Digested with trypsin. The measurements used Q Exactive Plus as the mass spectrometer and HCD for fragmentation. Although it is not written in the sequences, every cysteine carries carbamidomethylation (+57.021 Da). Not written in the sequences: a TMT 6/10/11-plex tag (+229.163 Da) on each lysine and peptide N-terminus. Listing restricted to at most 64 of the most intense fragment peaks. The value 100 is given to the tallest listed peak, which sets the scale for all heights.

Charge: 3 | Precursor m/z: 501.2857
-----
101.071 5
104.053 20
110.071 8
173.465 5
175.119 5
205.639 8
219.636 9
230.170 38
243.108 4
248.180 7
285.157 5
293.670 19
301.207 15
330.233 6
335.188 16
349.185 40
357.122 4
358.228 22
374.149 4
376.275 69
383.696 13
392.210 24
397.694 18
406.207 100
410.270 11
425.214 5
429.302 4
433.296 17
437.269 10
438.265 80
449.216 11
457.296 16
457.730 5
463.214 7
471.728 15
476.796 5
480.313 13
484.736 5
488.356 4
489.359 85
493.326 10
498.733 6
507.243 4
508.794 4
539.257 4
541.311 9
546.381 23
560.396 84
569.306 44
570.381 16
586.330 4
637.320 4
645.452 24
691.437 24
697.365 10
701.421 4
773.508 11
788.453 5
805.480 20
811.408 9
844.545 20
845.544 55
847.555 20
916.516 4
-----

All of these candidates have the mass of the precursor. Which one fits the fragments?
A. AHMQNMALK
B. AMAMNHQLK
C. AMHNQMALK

Option A.

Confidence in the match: 0.99
Ions assigned:
m/z 406.207: b5++
m/z 489.359: y2
m/z 560.396: y3
m/z 438.265: b2
m/z 376.275: y1
m/z 569.306: b3
m/z 349.185: b4++
m/z 230.170: tag ion
m/z 691.437: y4
m/z 805.480: y5
m/z 104.053: imm M
m/z 397.694: b5-NH3++
m/z 301.207: b1
m/z 471.728: b6++
m/z 410.270: a2
m/z 697.365: b4
m/z 541.311: a3
m/z 811.408: b5
m/z 219.636: b2++
m/z 110.071: imm H
m/z 463.214: b6-NH3++
m/z 498.733: b7-NH3++
m/z 101.071: imm Q
m/z 285.157: b3++
m/z 788.453: y5-NH3
m/z 374.149: int(MQN)
m/z 243.108: int(QN)
m/z 507.243: b7++
m/z 916.516: y6-NH3